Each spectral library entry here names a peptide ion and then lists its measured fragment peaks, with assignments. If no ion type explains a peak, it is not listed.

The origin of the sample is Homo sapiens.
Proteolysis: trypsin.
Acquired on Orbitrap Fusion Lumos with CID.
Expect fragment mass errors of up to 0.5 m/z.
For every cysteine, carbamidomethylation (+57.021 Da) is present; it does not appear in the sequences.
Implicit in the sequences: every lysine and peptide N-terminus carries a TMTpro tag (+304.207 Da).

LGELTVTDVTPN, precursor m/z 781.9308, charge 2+
230.2/16.2 [y2]
331.2/19.7 [y3]
418.4/2.8 [b1]
545.2/2.5 [y5]
646.3/6.6 [y6]
773.0/7.1 [precursor-H2O^2+]
846.5/2.6 [y8]
917.6/10.8 [b6]
918.5/2.9 [b6 iso1]
1018.7/4.3 [b7]
1019.6/2.1 [b7 iso1]
1133.6/2.8 [b8]
1145.6/4.0 [y11]
1232.8/46.7 [b9]
1233.7/18.4 [b9 iso1]
1333.8/100.0 [b10]
1334.8/36.5 [b10 iso1]
Certainty: confident

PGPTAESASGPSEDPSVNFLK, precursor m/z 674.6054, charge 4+
413.3/9.0 [y4^2+]
451.4/95.0 [y1]
452.3/29.3 [y1 iso1]
551.8/52.8 [b9^2+]
564.4/58.7 [y2]
565.4/12.1 [y2 iso1]
571.4/87.1 [b10-H2O^2+]
580.4/13.4 [b10^2+]
711.5/57.4 [y3]
728.4/10.9 [b5]
736.9/12.2 [b13^2+]
768.9/100.0 [y11^2+]
794.3/12.5 [b14^2+]
797.4/41.1 [y12^2+]
825.4/9.9 [y4]
840.9/22.6 [y13^2+]
857.6/9.7 [b6]
927.0/9.1 [b17-H2O^2+]
Certainty: confident